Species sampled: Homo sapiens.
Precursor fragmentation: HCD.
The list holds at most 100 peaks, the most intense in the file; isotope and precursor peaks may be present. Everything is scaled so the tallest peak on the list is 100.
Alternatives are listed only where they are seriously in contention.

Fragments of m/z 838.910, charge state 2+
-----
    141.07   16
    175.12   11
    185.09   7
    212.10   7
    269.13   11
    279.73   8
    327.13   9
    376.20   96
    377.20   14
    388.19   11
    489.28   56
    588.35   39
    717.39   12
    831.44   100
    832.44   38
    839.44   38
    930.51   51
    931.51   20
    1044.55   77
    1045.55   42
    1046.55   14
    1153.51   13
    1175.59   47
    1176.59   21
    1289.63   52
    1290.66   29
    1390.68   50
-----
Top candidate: GTQTNMNVNEVISNR (confidence 0.99)
Modified residues: none; Explained intensity: 88%; Protein: Fumarate hydratase, mitochondrial (FH, P07954); Species: Homo sapiens
Ion assignments: 831.44 y7, 376.20 y3, 1044.55 y9, 489.28 y4, 1289.63 y11, 930.51 y8, 1390.68 y12, 1175.59 y10, 1045.55 y9 13C, 588.35 y5, 832.44 y7 13C, 1176.59 y10 13C, 931.51 y8 13C, 141.07 b2-H2O, 1046.55 y9 13C2, 377.20 y3 13C, 717.39 y6, 388.19 b4, 269.13 b3-H2O, 175.12 y1